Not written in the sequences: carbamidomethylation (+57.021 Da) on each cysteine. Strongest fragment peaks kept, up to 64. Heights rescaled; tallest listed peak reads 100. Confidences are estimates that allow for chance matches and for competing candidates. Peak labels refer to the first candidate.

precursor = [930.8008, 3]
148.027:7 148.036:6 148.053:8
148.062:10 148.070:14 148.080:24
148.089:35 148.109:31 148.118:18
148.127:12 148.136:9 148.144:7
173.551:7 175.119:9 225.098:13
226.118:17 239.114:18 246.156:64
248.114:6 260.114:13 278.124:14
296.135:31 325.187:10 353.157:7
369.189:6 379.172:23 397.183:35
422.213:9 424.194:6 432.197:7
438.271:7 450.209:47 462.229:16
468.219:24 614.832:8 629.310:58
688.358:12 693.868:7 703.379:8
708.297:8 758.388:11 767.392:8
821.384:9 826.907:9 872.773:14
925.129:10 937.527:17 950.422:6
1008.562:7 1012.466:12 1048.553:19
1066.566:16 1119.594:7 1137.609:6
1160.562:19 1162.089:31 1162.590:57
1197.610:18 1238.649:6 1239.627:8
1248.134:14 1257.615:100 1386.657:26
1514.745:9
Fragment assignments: y1 at 175.119; y2 at 246.156; y4 at 462.229; y6 at 708.297; y7 at 821.384; y8 at 950.422; y10 at 1160.562; y11 at 1257.615; y11++ at 629.310; y12 at 1386.657; y13 at 1514.745; y20++ at 1162.089; y21++ at 1197.610; y22++ at 1248.134; b3 at 296.135; b4 at 397.183; b5 at 468.219; b14++ at 767.392; b3-H2O at 278.124; b4-H2O at 379.172; b5-H2O at 450.209; b13-H2O++ at 693.868; b14-H2O++ at 758.388; a4 at 369.189; parent-NH3+++ at 925.129; SH internal at 225.098; PQ internal at 226.118; HT internal at 239.114; PQV internal at 325.187; PQVL internal at 438.271; y20++ isotope at 1162.590
Peptide call: ASHTAPQVLFSHKEPPLELMDTDAR (99%)
Modifications: none
Molecular formula: C122H192N34O39S
Mass error: -0.0 ppm
Bonds covered: 13 of 24
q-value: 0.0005
Observed mass: 2789.381 Da

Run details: Digestion was done with trypsin. The measurements were made on Orbitrap Fusion.